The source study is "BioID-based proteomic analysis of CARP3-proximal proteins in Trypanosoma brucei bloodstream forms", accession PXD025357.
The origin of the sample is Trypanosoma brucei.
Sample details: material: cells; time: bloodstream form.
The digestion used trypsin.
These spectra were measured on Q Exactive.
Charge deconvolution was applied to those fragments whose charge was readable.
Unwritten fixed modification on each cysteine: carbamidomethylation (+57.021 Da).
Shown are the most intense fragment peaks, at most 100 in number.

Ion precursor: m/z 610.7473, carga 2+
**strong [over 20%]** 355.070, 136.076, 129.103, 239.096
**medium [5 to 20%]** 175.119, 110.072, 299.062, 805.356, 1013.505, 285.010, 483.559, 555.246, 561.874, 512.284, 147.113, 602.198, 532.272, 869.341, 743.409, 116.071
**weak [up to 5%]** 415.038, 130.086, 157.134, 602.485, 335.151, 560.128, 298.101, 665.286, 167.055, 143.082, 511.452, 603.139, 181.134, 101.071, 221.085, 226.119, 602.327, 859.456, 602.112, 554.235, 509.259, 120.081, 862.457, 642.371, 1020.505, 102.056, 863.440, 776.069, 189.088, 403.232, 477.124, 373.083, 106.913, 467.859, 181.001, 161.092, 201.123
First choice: STYGM(+15.99)CAVCR, probability 0.90
Theoretical neutral mass: 1219.4784 Da
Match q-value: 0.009
Neutral mass: 1219.480 Da
Residues whose order the peaks leave open: S1-T2, G4-M5, C6-V8
Fragment ions:
ion	m/z
y1	175.119
y2	335.151
y5	665.286
y7	869.341
b2	189.088
a2	161.092
Y immonium	136.076